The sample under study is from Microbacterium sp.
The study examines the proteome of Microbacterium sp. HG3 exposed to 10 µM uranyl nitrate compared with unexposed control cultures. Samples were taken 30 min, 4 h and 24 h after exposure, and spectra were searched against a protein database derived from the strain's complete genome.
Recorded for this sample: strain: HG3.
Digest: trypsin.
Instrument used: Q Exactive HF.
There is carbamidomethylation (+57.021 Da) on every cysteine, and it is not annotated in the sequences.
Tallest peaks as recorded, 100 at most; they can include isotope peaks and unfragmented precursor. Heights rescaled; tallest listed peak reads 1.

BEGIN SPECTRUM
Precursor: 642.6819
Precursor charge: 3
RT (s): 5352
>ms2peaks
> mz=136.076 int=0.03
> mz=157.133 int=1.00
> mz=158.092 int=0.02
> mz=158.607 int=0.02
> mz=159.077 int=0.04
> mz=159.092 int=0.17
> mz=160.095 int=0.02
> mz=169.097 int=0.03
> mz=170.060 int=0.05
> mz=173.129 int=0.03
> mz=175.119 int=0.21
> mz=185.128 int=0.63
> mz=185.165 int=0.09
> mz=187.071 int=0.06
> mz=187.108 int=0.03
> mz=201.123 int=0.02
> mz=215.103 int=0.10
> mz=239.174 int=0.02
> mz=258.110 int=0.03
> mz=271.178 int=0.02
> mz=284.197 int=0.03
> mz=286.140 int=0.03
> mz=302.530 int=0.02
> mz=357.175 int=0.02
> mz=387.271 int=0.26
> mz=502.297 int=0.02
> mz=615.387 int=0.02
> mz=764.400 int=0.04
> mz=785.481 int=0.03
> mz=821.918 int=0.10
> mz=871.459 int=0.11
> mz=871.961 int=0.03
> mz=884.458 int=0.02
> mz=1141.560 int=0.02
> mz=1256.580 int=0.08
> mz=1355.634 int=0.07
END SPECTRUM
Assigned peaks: 175.12 = y1 +R, 387.27 = y3 +VL, 502.30 = y4 +D, 615.39 = y5 +L, 785.48 = y7 +GL, 764.40 = y14^2, 821.92 = y15^2 +D, 871.46 = y16^2 +V, 185.13 = b2 +AL, 284.20 = b3 +V, 1141.56 = b11, 158.09 = y1-NH3, 271.18 = y2-NH3, 157.13 = a2, 159.08 = internal-DA-CO, 187.07 = internal-DA, 187.11 = internal-VD-CO, 215.10 = internal-VD, 258.11 = internal-DAA, 286.14 = internal-VDA, 357.18 = internal-VDAA, 871.96 = y16^2 M+1
Best match: ALVDAADAEREGLLDVLR
Posterior probability: 90%
Modified residues: none | Monoisotopic mass: 1925.0218 Da | Intensity explained: 81% | Stretches of unproven order: A1-L2, A5-E11, G12-L13, V16-L17